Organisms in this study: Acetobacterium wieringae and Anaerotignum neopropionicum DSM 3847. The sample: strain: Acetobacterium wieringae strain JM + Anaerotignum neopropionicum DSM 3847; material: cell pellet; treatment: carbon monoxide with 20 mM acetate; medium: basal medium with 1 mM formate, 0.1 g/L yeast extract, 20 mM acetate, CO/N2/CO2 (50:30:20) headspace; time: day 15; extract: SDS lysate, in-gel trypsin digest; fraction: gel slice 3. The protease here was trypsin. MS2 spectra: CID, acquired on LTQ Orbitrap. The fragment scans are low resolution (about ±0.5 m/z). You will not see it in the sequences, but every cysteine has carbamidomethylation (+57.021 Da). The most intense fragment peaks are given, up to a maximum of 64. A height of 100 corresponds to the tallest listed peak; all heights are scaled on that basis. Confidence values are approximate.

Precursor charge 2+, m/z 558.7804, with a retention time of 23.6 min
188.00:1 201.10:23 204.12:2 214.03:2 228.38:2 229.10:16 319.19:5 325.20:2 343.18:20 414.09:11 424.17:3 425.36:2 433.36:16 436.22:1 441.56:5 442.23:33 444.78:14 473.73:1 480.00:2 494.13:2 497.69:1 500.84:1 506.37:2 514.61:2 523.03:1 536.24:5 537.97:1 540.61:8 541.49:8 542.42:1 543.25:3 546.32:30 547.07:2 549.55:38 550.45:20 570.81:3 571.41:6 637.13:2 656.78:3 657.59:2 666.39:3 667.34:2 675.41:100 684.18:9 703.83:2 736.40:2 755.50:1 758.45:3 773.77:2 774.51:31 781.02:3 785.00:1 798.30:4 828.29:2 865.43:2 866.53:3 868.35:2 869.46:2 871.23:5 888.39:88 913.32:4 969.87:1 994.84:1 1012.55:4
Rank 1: DINVELNDGK
Probability correct: 99%
Next best: none in contention
Mass error: +0.3 ppm
Taxon: Anaerotignum neopropionicum
Fragment annotation: 675.41 (y6); 888.39 (y8); 549.55 (parent-H2O²⁺); 442.23 (b4); 774.51 (y7); 546.32 (y5); 201.10 (a2); 343.18 (b3); 229.10 (b2); 433.36 (y4); 444.78 (y8²⁺); 414.09 (a4); 684.18 (b6); 571.41 (b5); 319.19 (y3); 913.32 (b8); 798.30 (b7); 543.25 (a5); 424.17 (b4-H2O); 666.39 (b6-H2O); 204.12 (y2)